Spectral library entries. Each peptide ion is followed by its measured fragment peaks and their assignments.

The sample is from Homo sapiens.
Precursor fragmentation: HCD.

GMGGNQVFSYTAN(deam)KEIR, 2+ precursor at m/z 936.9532
BEGIN PEAKS
	113.072 : 32
	175.120 : 126 [y1]
	229.094 : 60 [GGN internal]
	243.110 : 50 [NQ internal]
	288.204 : 269 [y2]
	300.133 : 33 [GNQ internal]
	324.131 : 82
	357.156 : 59 [GGNQ internal]
	372.134 : 37
	395.170 : 31
	400.130 : 123 [b5-17]
	417.158 : 59 [b5]
	417.247 : 90 [y3]
	422.168 : 32
	434.183 : 45
	435.163 : 50
	456.229 : 35
	483.166 : 32
	494.237 : 44
	510.177 : 42
	511.164 : 82
	527.202 : 33 [b6-18]
	528.190 : 203 [b6-17]
	545.217 : 72 [b6]
	545.343 : 351 [y4]
	551.260 : 33
	582.236 : 38
	599.263 : 103
	609.247 : 54
	610.232 : 91
	615.314 : 36 [y10(2+)]
	616.292 : 42 [a7]
	626.273 : 64 [b7-18]
	627.260 : 160 [b7-17]
	644.283 : 107 [b7]
	660.372 : 86 [y5]
	720.364 : 42 [y12-17(2+)]
	728.878 : 34 [y12(2+)]
	729.389 : 32
	731.409 : 125 [y6]
	746.333 : 39
	774.329 : 54 [b8-17]
	785.894 : 35 [y13(2+)]
	786.403 : 40
	791.354 : 37 [b8]
	814.417 : 38 [y14(2+)]
	832.456 : 266 [y7]
	834.419 : 37
	834.904 : 38
	842.921 : 140 [y15(2+)]
	919.434 : 46
	919.937 : 71
	927.947 : 59 [precursor-18(2+)]
	928.444 : 189 [precursor-17(2+)]
	995.520 : 230 [y8]
	1000.508 : 42
	1082.551 : 576 [y9]
	1211.608 : 45 [y10-18]
	1212.607 : 52 [y10-18 iso1]
	1229.621 : 1000 [y10]
	1328.693 : 317 [y11]
	1439.730 : 37 [y12-17]
	1456.745 : 67 [y12]
	1457.750 : 72 [y12 iso1]
END PEAKS
P(correct): 0.99

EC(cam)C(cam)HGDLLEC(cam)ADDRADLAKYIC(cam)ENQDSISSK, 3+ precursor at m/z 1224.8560
BEGIN PEAKS
	290.079 : 187 [b2]
	321.176 : 1000 [y3]
	341.090 : 180
	359.101 : 165
	434.259 : 295 [y4]
	450.107 : 219 [b3]
	535.307 : 713
	541.162 : 277
	559.173 : 311 [a4]
	569.158 : 224 [b4-18]
	587.170 : 363 [b4]
	644.185 : 183 [b5]
	650.332 : 291
	741.205 : 427 [b6-18]
	759.216 : 615 [b6]
	844.303 : 144 [a7]
	854.288 : 246 [b7-18]
	872.299 : 402 [b7]
	892.435 : 653
	950.352 : 315 [b16-18(2+)]
	959.357 : 417 [b16(2+)]
	967.370 : 186 [b8-18]
	985.383 : 328 [b8]
	1007.448 : 253 [y9]
	1042.412 : 202 [b18-18(2+)]
	1049.519 : 273 [y18(2+)]
	1051.417 : 396 [b18(2+)]
	1075.133 : 160
	1075.488 : 223
	1096.415 : 161 [b9-18]
	1098.510 : 170 [y19-17(2+)]
	1106.461 : 303 [b19-18(2+)]
	1107.006 : 555
	1107.521 : 554
	1114.425 : 311 [b9]
	1115.455 : 423 [b19(2+)]
	1167.493 : 563 [y10]
	1182.506 : 168
	1187.994 : 279 [b20-18(2+)]
	1197.000 : 151 [b20(2+)]
	1218.855 : 607 [precursor-18(3+)]
	1245.034 : 167 [b21-17(2+)]
	1253.549 : 188 [b21(2+)]
	1280.099 : 195
	1280.573 : 694 [y11]
	1344.595 : 204 [y23(2+)]
	1382.566 : 190
	1401.133 : 178 [y24(2+)]
	1442.512 : 178 [b12-18]
	1443.639 : 517 [y12]
	1457.681 : 220 [y25(2+)]
	1460.523 : 363 [b12]
	1461.508 : 194
	1515.689 : 236
	1535.197 : 203 [y27-17(2+)]
	1535.660 : 196
	1543.700 : 481 [y27(2+)]
	1561.591 : 160
	1571.734 : 169 [y13]
	1575.542 : 145 [b13]
	1612.199 : 184
	1643.762 : 210
	1755.854 : 275 [y15]
	1917.716 : 166 [b16]
END PEAKS
P(correct): 0.99